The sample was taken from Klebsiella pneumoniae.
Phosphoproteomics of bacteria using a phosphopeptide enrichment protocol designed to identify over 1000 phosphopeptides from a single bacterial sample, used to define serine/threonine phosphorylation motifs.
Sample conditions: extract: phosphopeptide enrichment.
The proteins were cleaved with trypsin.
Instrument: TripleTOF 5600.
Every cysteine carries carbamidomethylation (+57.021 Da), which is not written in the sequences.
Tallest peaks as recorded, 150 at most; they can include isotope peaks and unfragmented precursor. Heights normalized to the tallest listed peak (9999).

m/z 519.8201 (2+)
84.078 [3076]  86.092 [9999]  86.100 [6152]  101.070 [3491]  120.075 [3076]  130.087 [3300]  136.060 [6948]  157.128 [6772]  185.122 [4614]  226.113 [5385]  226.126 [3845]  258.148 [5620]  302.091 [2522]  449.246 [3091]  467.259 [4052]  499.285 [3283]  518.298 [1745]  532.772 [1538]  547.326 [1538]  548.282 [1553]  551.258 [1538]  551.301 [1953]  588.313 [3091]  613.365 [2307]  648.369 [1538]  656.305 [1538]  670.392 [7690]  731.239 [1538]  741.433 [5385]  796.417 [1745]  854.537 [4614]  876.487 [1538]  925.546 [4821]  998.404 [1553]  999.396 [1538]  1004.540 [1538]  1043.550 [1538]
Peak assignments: 670.392 -> y6; 258.148 -> y2-NH3; 741.433 -> y7; 925.546 -> y9; 467.259 -> internal PQLQ; 101.070 -> immonium Q; 130.087 -> y1-NH3; 499.285 -> y4-NH3; 613.365 -> y5
Best candidate: LALAGPQLQK, probability 0.90
Mods: none | Share of listed intensity explained: 31% | Bonds covered: 4 of 9 | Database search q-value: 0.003 | Order not shown by the fragments: A2-L3, P6-K10